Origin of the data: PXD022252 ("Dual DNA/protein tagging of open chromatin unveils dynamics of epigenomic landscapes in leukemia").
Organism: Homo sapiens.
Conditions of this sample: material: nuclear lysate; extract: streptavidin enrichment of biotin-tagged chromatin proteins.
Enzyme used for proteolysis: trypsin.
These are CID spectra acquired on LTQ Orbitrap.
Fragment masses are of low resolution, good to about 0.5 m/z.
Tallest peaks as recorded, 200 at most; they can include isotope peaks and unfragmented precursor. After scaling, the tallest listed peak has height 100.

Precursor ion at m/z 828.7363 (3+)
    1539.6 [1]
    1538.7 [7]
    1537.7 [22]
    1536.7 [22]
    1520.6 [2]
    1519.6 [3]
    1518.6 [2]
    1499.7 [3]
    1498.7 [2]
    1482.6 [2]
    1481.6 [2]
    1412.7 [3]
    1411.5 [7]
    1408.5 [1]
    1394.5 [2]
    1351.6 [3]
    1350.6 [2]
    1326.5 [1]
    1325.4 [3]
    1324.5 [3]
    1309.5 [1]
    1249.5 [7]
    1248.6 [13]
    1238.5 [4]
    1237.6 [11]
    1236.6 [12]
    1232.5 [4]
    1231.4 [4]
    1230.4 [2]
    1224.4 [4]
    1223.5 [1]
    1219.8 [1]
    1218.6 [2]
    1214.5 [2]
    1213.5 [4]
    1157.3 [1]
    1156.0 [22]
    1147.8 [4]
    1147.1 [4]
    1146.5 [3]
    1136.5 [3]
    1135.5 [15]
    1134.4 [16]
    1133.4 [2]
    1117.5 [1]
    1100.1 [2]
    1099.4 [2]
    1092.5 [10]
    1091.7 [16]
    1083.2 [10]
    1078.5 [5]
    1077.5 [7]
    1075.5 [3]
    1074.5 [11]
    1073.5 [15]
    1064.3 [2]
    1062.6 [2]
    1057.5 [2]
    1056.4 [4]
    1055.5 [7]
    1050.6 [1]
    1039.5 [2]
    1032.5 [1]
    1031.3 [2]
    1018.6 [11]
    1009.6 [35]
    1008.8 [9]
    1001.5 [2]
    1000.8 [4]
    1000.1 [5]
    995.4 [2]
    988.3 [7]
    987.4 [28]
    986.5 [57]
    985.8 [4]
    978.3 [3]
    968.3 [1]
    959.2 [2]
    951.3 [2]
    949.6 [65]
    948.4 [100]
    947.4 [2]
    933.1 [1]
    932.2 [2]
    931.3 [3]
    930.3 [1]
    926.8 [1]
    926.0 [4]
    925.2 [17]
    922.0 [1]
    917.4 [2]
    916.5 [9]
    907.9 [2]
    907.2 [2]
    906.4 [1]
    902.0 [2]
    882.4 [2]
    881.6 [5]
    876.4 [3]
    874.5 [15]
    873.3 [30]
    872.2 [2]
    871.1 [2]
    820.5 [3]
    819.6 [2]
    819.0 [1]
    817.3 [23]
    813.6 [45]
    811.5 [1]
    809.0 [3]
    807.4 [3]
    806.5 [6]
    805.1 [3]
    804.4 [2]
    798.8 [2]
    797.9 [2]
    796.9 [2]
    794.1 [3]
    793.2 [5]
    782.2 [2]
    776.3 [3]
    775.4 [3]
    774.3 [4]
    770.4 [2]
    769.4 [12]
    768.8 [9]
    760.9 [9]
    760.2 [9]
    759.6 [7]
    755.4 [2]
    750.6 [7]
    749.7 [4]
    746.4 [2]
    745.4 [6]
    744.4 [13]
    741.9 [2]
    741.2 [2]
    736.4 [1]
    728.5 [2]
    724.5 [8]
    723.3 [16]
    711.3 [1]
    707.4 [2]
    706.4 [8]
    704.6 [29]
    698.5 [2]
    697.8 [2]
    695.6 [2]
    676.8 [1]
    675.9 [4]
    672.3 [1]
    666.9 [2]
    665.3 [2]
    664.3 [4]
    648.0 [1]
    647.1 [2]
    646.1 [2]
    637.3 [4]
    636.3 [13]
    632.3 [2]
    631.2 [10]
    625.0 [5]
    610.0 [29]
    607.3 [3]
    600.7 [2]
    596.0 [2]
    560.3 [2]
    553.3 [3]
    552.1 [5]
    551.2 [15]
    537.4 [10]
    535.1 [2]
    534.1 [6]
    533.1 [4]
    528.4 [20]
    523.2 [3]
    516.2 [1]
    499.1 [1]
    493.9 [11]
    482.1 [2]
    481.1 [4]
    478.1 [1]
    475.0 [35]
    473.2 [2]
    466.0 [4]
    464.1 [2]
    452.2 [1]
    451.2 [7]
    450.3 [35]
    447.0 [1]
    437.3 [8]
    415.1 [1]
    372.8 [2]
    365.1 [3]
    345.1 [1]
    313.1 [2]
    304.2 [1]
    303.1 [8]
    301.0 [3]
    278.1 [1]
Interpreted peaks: 303.1 is y2, 450.3 is y3, 451.2 is y3 isotope, 473.2 is b3, 475.0 is y7(2+), 493.9 is b8(2+), 537.4 is b9(2+), 560.3 is b4, 610.0 is b10-H2O(2+), 631.2 is b5, 632.3 is b5 isotope, 636.3 is y4, 637.3 is y4 isotope, 704.6 is b12(2+), 706.4 is y11(2+), 723.3 is y5, 724.5 is y5 isotope, 744.4 is b6, 745.4 is b6 isotope, 768.8 is b13(2+), 817.3 is b14(2+), 873.3 is b7, 874.5 is b7 isotope, 925.2 is b16(2+), 948.4 is y7, 986.5 is b8, 987.4 is b8 isotope, 1055.5 is b9-H2O, 1073.5 is b9, 1074.5 is b9 isotope, 1077.5 is y8, 1078.5 is y8 isotope, 1091.7 is b18(2+), 1134.4 is y9, 1156.0 is b19(2+), 1236.6 is b10, 1237.6 is b10 isotope, 1248.6 is y10, 1249.5 is y10 isotope, 1350.6 is b11, 1411.5 is y11, 1412.7 is y11 isotope, 1498.7 is y12, 1499.7 is y12 isotope, 1536.7 is b13, 1537.7 is b13 isotope
Match: [+229.1629]-N[+0.9840]GASALEISYNGEPQSWFQR - 95%
Monoisotopic mass: 2483.1920 Da
Precursor mass error: -2.0 ppm
Explained intensity: 54%
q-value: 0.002
Observed mass: 2483.187 Da
Stretches of unproven order: N1-A3